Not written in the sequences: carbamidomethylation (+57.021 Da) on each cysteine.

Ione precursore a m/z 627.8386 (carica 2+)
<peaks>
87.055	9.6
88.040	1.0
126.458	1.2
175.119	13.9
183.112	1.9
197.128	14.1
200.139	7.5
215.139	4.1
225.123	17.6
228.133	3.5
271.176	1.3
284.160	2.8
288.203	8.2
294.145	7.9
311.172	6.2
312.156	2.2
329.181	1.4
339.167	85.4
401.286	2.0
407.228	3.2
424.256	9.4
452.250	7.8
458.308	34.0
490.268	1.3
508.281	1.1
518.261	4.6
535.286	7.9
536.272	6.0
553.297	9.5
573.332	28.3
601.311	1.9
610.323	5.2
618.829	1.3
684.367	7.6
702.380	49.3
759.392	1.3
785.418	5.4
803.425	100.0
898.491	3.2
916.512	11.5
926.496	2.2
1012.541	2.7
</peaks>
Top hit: (pyro)-QLNLTEDGLLR
Confidence in the match: 0.99
PTMs: cyclisation to pyroglutamate on the N-terminus; Formula: C54H91N15O19; Monoisotopic mass: 1253.6616 Da; Share of listed intensity explained: 93%; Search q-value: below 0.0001; Taxon: Sordaria macrospora; Observed mass: 1253.663 Da
Peak labels: Imm-N at 87.055, Imm-D at 88.040, y1 at 175.119, a2 at 197.128, int(LN-CO) at 200.139, int(LT) at 215.139, b2 at 225.123, int(LN) at 228.133, y2-NH3 at 271.176, y2 at 288.203, a3 at 311.172, int(NLT) at 329.181, b3 at 339.167, y3 at 401.286, a4 at 424.256, b4 at 452.250, y4 at 458.308, b5-H2O at 535.286, b5-NH3 at 536.272, b5 at 553.297, y5 at 573.332, prec-H2O^2 at 618.829, y6-H2O at 684.367, y6 at 702.380, y7-H2O at 785.418, y7 at 803.425, y8-H2O at 898.491, y8 at 916.512, y9-H2O at 1012.541

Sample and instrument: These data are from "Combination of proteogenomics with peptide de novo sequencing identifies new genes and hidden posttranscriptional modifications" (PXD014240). The sample derives from Sordaria macrospora. Conditions of this sample: strain: R19027 (wild type); genotype: wild type; genome: PRJNA391581; material: mycelium; time: 7 days; medium: BMM liquid medium; method: trypsin digestion, pH 8. Proteins were digested with trypsin.